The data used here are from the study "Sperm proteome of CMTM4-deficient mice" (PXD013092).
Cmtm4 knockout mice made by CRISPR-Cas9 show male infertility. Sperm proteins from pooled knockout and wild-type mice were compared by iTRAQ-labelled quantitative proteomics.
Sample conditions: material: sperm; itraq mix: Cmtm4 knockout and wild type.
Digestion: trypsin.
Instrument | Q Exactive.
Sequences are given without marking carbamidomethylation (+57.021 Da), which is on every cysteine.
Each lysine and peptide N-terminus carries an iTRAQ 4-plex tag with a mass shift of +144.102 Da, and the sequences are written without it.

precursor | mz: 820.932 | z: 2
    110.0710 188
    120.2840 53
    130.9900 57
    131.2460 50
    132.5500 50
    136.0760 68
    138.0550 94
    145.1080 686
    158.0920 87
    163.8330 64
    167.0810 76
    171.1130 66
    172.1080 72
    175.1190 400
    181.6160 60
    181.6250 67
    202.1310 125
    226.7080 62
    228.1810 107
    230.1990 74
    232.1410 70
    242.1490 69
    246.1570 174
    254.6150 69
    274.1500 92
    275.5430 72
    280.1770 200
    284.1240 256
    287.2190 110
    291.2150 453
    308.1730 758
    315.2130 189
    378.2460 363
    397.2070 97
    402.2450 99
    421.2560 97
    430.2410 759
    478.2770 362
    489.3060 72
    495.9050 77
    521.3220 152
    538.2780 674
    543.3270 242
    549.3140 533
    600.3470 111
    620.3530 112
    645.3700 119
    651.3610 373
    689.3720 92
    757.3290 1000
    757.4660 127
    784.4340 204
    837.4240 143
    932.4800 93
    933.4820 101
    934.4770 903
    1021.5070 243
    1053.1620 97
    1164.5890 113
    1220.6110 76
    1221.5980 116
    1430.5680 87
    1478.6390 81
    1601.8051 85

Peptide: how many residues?
It has 13 residues.

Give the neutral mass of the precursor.
Neutral mass: 1639.849 Da; formula: (m/z − 1.00728) × 2.

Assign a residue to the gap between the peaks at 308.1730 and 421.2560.
Here the gap is 113.0830, a match for leucine or isoleucine (L/I) with its residue mass of 113.0841.

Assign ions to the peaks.
y1 = 291.2150, y2 = 378.2460, y3 = 538.2780, y4 = 651.3610, y6 = 837.4240, y7 = 934.4770, y8 = 1021.5070, y11 = 1220.6110, b1 = 308.1730, b2 = 421.2560, b3 = 478.2770, b4 = 549.3140, b5 = 620.3530, b6-18 = 689.3720, a1 = 280.1770, a4 = 521.3220, int(IG) = 171.1130, int(IGA) = 242.1490, int(PGE) = 284.1240, int(PGEI) = 397.2070, Imm-Y = 136.0760, intact tag = 145.1080

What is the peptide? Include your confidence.
YIGAASPGEICSK, high, 99%

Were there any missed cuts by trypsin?
No.

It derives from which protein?
Disintegrin and metalloproteinase domain-containing protein 18 (Adam18, Q9R157), residues 279 to 291.